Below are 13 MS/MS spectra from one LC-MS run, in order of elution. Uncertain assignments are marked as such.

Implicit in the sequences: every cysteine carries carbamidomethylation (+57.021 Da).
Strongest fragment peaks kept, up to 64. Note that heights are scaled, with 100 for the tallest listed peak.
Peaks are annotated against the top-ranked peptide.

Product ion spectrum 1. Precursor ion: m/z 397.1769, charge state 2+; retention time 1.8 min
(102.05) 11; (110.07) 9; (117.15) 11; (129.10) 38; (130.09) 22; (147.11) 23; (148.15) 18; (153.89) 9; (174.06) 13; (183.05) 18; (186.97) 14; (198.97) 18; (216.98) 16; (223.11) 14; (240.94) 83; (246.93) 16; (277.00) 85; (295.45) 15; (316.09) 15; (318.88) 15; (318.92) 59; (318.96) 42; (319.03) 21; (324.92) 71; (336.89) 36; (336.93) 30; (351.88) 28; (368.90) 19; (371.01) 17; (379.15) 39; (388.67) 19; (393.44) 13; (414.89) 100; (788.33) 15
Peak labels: none
Interpretation: not identified
Observed mass: 792.339 Da

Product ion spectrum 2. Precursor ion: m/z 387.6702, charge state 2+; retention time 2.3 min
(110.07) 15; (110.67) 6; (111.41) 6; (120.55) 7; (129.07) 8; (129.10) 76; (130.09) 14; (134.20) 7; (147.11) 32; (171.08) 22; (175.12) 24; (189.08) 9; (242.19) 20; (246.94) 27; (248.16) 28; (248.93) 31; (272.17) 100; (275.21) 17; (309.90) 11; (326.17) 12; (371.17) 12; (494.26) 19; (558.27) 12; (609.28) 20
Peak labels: none
Interpretation: not identified
Observed mass: 773.326 Da

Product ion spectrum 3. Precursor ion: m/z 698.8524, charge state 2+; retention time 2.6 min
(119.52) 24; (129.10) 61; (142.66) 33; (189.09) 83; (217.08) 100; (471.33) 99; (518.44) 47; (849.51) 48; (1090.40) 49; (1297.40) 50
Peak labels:
ion	m/z
y4	471.33
y7	849.51
b2	217.08
y1-H2O	129.10
a2	189.09
Interpretation: SEEDSSYKPVKK
Estimated confidence: probable
Mods: none
Elemental formula: C60H97N15O23
Theoretical neutral mass: 1395.6882 Da
Observed mass: 1395.690 Da

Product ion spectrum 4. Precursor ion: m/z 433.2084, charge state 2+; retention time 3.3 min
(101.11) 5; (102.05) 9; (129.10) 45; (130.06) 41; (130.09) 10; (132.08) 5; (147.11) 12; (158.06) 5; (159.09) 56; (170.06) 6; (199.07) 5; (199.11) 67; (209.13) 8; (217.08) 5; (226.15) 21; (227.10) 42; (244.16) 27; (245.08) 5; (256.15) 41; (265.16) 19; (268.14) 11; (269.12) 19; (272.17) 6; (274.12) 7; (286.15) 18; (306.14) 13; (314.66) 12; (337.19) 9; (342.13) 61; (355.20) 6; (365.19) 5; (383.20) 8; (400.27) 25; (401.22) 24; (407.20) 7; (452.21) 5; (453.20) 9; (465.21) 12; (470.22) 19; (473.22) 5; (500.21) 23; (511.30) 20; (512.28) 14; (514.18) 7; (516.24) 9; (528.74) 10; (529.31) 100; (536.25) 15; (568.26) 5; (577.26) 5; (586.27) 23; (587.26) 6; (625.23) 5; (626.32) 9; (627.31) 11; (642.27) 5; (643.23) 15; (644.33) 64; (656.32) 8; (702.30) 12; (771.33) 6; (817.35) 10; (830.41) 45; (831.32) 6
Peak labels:
ion	m/z
y1	147.11
y4	465.21
y5	536.25
b2	217.08
y1-H2O	129.10
y1-NH3	130.09
b2-H2O	199.07
b4-H2O	383.20
b5-H2O	470.22
a1	102.05
imm K	101.11
Interpretation: ESLASCAK
Estimated confidence: favoured
Observed mass: 864.402 Da

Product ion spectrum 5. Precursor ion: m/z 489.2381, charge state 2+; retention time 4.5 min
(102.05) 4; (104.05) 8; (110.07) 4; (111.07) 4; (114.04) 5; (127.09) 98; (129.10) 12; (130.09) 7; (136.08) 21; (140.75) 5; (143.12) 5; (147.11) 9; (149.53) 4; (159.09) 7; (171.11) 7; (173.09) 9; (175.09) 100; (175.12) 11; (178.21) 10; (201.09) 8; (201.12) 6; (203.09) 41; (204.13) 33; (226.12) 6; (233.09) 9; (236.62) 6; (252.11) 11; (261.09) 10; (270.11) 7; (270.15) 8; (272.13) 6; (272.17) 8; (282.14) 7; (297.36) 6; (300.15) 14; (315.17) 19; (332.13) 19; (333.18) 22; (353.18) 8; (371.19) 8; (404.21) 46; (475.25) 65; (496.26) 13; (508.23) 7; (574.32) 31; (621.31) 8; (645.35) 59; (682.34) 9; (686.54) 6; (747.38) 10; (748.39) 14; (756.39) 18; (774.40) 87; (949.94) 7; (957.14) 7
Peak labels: none
Interpretation: none found
Observed mass: 976.462 Da

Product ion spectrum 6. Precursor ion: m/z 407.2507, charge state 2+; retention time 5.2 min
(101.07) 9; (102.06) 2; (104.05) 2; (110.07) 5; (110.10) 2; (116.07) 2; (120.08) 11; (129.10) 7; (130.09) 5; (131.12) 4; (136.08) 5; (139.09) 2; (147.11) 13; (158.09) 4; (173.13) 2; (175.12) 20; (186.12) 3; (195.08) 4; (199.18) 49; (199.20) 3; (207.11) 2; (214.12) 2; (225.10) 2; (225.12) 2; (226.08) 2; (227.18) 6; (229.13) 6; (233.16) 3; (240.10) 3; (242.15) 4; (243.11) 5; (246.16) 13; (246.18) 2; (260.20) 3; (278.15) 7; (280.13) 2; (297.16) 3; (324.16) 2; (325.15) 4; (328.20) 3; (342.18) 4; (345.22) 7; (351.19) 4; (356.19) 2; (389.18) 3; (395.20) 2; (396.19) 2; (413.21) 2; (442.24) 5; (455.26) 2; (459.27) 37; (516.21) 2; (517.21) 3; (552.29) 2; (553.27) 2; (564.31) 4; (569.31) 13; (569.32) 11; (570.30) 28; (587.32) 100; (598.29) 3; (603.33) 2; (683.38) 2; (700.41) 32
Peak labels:
ion	m/z
y1	175.12
y2	246.16
y3	345.22
y4	459.27
y5	587.32
y6	700.41
b2	227.18
y1-NH3	158.09
y2-NH3	229.13
y3-NH3	328.20
y4-NH3	442.24
y5-NH3	570.30
y6-NH3	683.38
a2	199.18
internal NV-CO	186.12
internal NV	214.12
internal LQ	242.15
internal QN	243.11
internal QNV	342.18
internal LQN	356.19
internal QNVA	413.21
internal LQNV	455.26
imm Q	101.07
Interpretation: LLQNVAR
Estimated confidence: uncertain
Not ruled out: ILQNVAR - uncertain
The I/L forms fit the peaks equally well.
Observed mass: 812.487 Da

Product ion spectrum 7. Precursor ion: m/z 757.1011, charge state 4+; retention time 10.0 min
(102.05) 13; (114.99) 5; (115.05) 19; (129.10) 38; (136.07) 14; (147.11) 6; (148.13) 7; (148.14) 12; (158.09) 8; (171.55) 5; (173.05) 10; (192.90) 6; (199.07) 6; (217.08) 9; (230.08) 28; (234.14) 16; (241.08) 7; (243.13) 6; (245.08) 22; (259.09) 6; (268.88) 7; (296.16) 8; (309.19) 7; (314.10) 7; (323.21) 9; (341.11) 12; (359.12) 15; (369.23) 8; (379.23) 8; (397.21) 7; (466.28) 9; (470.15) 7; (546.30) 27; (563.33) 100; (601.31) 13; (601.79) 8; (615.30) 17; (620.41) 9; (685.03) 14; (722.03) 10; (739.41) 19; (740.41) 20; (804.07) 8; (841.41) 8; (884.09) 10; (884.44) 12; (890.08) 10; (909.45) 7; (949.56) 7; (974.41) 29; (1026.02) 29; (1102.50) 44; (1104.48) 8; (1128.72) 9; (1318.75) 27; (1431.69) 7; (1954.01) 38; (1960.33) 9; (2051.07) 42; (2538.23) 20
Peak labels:
ion	m/z
y1	147.11
y2	234.14
y3	397.21
y5	615.30
y8	974.41
y9	1102.50
y17	1954.01
y18	2051.07
y18++	1026.02
y22	2538.23
b2	115.05
b3	230.08
b4	359.12
y1-H2O	129.10
b4-H2O	341.11
b5-H2O	470.15
internal PPK	323.21
internal PPKVVV	620.41
imm E	102.05
imm Y	136.07
Interpretation: GGDEEENDEPPKVVVTEVKEDDAFYSK
Estimated confidence: probable
Mods: none
Elemental formula: C130H197N31O52
Theoretical neutral mass: 3024.3724 Da
Observed mass: 3024.375 Da

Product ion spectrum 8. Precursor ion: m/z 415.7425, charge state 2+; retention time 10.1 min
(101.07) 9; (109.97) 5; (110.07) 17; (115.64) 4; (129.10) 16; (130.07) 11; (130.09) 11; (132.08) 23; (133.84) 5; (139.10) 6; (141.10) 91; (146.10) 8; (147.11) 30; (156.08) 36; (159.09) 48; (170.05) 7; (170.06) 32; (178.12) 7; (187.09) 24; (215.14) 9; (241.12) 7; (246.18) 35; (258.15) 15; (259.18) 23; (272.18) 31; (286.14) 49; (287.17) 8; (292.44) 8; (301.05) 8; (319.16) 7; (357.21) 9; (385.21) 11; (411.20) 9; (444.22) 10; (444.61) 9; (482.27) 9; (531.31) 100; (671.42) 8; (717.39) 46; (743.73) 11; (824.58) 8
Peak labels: none
Interpretation: unknown
Observed mass: 829.470 Da

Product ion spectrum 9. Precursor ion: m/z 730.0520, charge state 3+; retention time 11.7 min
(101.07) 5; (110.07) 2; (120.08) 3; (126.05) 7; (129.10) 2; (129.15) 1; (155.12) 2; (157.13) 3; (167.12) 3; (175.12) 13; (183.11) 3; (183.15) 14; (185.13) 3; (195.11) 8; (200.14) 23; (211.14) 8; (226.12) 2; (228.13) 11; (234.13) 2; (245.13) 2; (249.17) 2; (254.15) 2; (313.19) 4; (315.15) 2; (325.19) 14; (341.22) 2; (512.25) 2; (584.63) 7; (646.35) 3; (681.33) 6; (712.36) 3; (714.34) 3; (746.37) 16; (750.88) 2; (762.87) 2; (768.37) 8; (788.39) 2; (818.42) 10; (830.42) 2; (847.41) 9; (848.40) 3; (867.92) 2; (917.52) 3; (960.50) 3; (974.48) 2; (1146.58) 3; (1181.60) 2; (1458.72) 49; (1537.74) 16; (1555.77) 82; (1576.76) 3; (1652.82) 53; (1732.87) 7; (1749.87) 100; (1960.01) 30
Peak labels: none
Interpretation: unknown
Observed mass: 2187.134 Da

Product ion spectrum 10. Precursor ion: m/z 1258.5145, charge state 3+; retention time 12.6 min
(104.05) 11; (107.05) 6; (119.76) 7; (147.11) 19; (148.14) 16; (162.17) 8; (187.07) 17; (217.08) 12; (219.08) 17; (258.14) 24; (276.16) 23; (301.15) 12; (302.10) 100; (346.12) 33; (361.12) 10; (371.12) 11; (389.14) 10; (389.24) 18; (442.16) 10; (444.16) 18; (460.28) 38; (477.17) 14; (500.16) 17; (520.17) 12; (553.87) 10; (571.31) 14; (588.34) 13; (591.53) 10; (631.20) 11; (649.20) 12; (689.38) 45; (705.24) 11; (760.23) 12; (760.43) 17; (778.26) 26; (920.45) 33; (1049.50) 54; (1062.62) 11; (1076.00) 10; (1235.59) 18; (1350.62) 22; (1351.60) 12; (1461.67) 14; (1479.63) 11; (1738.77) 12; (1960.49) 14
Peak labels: none
Interpretation: unidentified
Observed mass: 3772.522 Da

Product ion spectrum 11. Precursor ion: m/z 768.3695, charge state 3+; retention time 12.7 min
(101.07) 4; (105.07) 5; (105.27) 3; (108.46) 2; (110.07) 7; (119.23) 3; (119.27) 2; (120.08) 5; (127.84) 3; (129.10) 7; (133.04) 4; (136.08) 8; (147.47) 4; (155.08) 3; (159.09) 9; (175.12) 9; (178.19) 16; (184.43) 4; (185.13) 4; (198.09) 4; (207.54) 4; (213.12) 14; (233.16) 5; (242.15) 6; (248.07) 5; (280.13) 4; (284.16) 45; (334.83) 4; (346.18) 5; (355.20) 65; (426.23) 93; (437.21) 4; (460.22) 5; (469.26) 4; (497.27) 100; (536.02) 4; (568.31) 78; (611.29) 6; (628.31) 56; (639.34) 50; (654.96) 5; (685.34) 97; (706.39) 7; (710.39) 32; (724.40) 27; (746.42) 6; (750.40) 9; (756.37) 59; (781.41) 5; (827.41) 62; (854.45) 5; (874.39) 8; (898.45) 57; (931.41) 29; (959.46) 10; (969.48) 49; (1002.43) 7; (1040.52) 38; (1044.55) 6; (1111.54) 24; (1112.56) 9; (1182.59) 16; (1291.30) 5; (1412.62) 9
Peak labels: none
Interpretation: no reliable match
Observed mass: 2302.087 Da

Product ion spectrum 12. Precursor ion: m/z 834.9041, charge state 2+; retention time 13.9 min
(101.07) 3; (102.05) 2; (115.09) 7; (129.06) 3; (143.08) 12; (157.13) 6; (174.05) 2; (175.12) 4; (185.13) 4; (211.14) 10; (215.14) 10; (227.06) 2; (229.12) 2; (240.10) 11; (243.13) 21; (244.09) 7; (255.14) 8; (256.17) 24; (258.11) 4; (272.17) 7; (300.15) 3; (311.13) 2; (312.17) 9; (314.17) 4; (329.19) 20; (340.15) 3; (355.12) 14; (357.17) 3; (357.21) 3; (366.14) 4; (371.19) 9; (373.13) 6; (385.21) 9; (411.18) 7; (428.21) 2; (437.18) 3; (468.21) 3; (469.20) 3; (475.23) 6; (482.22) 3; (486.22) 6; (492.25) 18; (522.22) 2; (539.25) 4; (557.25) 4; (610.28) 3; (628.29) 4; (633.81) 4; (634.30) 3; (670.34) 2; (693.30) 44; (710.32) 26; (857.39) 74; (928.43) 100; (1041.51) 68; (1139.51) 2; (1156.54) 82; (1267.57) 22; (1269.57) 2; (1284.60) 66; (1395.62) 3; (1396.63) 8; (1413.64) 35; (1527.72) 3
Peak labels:
ion	m/z
y1	175.12
y3	329.19
y8	857.39
y9	928.43
y10	1041.51
b5	557.25
b6	628.29
y3-NH3	312.17
b5-H2O	539.25
b6-H2O	610.28
b14-H2O++	710.32
a3	255.14
internal ALA	256.17
imm E	102.05
Interpretation: NPAHHALAAAPECPGR
Estimated confidence: favoured
Observed mass: 1667.794 Da

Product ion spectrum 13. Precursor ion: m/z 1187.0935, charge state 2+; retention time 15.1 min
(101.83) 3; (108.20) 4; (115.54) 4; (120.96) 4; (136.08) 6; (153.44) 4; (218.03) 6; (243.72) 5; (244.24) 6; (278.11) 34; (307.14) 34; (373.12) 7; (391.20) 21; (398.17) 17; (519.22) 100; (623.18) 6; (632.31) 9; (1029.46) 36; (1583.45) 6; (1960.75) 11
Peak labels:
ion	m/z
y2	307.14
y4	519.22
y5	632.31
y9	1029.46
b2	278.11
b3	391.20
internal PNGE	398.17
imm Y	136.08
Interpretation: YNLINDTLNIAVPNGEIPDCK
Estimated confidence: probable
Mods: only the fixed ones
Elemental formula: C103H165N27O35S
Theoretical neutral mass: 2372.1682 Da
Observed mass: 2372.172 Da

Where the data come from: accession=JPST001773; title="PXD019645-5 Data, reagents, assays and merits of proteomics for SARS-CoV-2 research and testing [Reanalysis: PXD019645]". Deep-scale proteomes of cell line models used in SARS-CoV-2 research (Calu-3, Caco-2, ACE2-transfected A549, Vero E6) and proteome changes upon viral infection of Vero E6 cells, reanalysed here. Cell lysate digested and fractionated offline (about 48 fractions); fractions analysed by LC-MS/MS on an Orbitrap Fusion Lumos, processed with MaxQuant. The peptides result from digestion with trypsin. The instrument in this experiment was Orbitrap Fusion Lumos.